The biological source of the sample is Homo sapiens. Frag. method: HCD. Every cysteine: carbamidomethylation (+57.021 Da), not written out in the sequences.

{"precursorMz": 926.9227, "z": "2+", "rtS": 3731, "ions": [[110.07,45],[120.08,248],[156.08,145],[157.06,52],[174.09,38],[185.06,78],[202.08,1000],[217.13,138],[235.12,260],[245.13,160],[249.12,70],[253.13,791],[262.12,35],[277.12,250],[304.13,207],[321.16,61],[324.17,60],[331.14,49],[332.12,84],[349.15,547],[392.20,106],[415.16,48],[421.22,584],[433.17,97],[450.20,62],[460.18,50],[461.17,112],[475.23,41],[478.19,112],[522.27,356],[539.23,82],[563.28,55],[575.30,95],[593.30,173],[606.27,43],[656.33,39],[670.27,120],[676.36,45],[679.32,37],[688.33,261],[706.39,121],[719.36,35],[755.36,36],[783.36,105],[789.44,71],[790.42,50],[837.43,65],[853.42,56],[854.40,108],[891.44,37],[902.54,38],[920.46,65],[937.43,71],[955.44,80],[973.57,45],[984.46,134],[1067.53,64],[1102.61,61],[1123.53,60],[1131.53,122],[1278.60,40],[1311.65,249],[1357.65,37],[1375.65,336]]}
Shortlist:
1. SNFEPFFM[+15.9949]MIATPAPH 0.55
2. SNFEPFFMM[+15.9949]IATPAPH 0.45
Too few site-determining ions to place the modification firmly.
From protein: N-acetylglucosamine-6-sulfatase (GNS, P15586)
Position in protein: 220-235
Measured neutral mass: 1851.831 Da
Peak annotations, assuming the first: 110.07 immonium H | 120.08 immonium F | 156.08 y1 | 174.09 a2 | 185.06 b2-NH3 | 202.08 b2 | 217.13 int PF-CO | 235.12 y2-H2O | 245.13 int PF | 249.12 int FE-CO | 253.13 y2 | 262.12 int NF | 277.12 int FE | 321.16 a3 | 324.17 y3 | 331.14 b3-H2O | 332.12 b3-NH3 | 349.15 b3 | 421.22 y4 | 450.20 a4 | 460.18 b4-H2O | 461.17 b4-NH3 | 478.19 b4 | 522.27 y5 | 539.23 int PFFM[+15.9949] | 575.30 y6-H2O | 593.30 y6 | 656.33 y12-CH4SO^2 | 670.27 int PFFM[+15.9949]M | 679.32 y12-H2O^2 | 688.33 y12^2 | 706.39 y7 | 783.36 int PFFM[+15.9949]MI | 837.43 y8 | 920.46 y9-CH4SO | 984.46 y9 | 1067.53 y10-CH4SO | 1131.53 y10 | 1278.60 y11 | 1311.65 y12-CH4SO | 1357.65 y12-H2O | 1375.65 y12